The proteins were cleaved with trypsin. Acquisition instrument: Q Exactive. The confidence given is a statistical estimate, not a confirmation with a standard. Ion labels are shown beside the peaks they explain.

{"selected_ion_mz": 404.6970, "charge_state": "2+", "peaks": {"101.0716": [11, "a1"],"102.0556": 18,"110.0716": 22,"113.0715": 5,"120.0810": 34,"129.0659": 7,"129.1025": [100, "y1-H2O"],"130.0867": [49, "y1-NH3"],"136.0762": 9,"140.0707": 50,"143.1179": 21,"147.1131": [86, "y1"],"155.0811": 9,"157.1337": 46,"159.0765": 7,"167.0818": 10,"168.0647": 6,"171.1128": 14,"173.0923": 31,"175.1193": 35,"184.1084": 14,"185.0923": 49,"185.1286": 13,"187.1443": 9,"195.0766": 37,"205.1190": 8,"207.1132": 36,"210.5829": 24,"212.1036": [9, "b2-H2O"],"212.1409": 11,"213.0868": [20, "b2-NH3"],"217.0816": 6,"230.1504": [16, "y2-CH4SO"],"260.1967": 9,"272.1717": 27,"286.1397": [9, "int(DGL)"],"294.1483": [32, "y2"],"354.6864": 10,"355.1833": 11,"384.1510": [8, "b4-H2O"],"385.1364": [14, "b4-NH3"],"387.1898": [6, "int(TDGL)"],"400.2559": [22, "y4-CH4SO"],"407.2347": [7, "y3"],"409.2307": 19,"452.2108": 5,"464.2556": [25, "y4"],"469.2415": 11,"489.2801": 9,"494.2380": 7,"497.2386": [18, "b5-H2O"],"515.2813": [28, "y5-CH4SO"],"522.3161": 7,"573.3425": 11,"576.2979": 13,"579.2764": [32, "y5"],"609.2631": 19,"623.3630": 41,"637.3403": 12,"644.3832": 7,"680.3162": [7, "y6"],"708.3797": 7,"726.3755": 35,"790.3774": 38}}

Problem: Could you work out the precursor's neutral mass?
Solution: 807.379 Da. Working: subtract the proton mass 1.00728 from the m/z, then multiply by 2.

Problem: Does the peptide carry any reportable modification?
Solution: Yes. Modification list: oxidation on M6.

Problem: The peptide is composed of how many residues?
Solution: Peptide length = 7 residues.

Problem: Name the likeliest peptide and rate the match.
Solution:
* QTDGLM(ox)K	99%